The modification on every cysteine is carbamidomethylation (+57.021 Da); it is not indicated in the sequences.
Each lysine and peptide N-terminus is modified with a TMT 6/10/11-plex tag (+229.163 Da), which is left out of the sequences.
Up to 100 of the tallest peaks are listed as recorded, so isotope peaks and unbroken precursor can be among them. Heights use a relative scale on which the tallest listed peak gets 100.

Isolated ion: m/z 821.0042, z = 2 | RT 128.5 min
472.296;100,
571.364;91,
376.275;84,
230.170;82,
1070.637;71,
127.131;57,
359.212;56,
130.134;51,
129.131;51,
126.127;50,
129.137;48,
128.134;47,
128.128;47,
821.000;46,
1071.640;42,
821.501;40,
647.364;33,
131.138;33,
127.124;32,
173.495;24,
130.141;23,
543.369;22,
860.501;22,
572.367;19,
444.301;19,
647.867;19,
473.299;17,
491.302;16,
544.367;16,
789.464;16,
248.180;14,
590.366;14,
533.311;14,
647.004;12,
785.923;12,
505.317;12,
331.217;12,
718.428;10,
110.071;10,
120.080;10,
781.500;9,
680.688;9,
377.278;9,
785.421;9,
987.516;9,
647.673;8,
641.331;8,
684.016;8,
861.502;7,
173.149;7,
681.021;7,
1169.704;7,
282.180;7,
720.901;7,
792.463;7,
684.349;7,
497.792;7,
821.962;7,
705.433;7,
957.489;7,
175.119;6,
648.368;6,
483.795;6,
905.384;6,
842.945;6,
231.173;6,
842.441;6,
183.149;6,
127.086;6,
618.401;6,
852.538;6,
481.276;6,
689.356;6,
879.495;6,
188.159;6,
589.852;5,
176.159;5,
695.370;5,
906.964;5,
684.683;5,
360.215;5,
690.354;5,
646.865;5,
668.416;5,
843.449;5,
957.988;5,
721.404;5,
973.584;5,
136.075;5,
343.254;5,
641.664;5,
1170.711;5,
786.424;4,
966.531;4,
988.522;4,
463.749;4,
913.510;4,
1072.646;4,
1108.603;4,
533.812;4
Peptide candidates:
* ELVPIAAQVDK | firm
Formula: C69[13C]8H131N15[15N]2O21 | Mass error: +1.5 ppm | Explained intensity: 74%
Peaks accounted for:
126.127: reporter
127.124: reporter
127.131: reporter
128.128: reporter
128.134: reporter
129.131: reporter
129.137: reporter
130.134: reporter
130.141: reporter
131.138: reporter
230.170: cleaved tag
231.173: cleaved tag isotope
282.180: internal-PIA
331.217: a1
359.212: b1
360.215: b1 isotope
376.275: y1
377.278: y1 isotope
444.301: a2
472.296: b2
473.299: b2 isotope
481.276: internal-PIAAQ
491.302: y2
543.369: a3
571.364: b3
572.367: b3 isotope
590.366: y3
668.416: b4
718.428: y4
781.500: b5
789.464: y5
821.000: precursor++
821.501: precursor++ isotope
852.538: b6
860.501: y6
861.502: y6 isotope
973.584: y7
1070.637: y8
1071.640: y8 isotope
1072.646: y8 2nd isotope
1169.704: y9
1170.711: y9 isotope

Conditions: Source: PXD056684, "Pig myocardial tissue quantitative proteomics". The material is from Sus scrofa domesticus. The sample: strain: Large White; material: myocardial tissue. The protein sample was treated with trypsin for digestion. The spectra come from Orbitrap Fusion, and fragmentation was by HCD.